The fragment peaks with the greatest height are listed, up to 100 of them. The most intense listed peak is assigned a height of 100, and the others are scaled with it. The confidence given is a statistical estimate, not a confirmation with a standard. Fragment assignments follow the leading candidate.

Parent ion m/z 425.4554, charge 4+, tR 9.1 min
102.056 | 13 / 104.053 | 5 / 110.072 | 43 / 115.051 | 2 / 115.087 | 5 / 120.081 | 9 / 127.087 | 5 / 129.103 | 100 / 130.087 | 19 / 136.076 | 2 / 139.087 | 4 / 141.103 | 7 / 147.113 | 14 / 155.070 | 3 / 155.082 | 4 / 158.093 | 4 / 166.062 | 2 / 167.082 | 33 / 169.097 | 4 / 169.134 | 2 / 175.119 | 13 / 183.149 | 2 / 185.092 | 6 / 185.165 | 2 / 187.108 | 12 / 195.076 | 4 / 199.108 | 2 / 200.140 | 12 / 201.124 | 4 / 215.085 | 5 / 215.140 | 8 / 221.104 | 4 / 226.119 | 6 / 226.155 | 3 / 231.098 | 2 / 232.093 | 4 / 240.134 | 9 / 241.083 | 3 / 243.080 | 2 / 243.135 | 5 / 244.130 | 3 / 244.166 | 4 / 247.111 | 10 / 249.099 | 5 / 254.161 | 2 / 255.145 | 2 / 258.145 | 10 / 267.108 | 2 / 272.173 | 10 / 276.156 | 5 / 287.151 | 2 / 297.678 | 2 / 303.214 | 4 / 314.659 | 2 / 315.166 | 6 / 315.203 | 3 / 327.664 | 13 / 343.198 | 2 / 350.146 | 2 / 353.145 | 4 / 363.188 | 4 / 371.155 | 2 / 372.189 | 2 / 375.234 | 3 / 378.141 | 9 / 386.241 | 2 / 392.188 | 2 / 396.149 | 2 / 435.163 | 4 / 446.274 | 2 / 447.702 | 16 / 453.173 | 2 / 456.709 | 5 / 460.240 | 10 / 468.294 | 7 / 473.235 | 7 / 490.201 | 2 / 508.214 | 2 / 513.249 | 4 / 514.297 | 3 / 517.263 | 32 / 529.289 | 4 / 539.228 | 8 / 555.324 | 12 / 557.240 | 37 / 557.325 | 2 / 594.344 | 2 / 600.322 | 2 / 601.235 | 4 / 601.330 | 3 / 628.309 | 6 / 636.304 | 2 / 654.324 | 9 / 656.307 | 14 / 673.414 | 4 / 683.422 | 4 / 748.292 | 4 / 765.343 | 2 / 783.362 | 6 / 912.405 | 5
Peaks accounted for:
147.113 y1 +K
276.156 y2 +E
363.188 y3 +S
460.240 y4 +P
517.263 y5 +G
654.324 y6 +H
327.664 y6^2+
783.362 y7 +E
392.188 y7^2+
912.405 y8 +E
456.709 y8^2+
513.249 y9^2+ +I
129.103 y1-H2O
130.087 y1-NH3
258.145 y2-H2O
636.304 y6-H2O
765.343 y7-H2O
447.702 y8-H2O^2+
243.080 b2-H2O
557.240 b5-H2O
656.307 b6-H2O
102.056 a1
315.166 int. AKD
343.198 int. KDV
371.155 int. GPSE
378.141 int. EEH-H2O
396.149 int. EEH
453.173 int. EEHG
104.053 imm M
110.072 imm H
Candidate peptides:
- EMAKDVIEEHGPSEK: 0.99
Modifications: none; Explained intensity: 54%; Bond coverage: 9 of 14; From protein: RNA-binding protein FXR1 (FXR1, P51114); Residues: 564-578; Species: Homo sapiens; Residues whose order the peaks leave open: E1-V6

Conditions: The sample material stems from Homo sapiens. Recorded for this sample: strain: HUVEC (primary human umbilical vein endothelial cells); material: endothelial cells; treatment: interleukin 1-beta; extract: nuclear protein fraction; method: label-free DDA, Q Exactive. Enzyme used for proteolysis: trypsin. Fragmentation was done with HCD.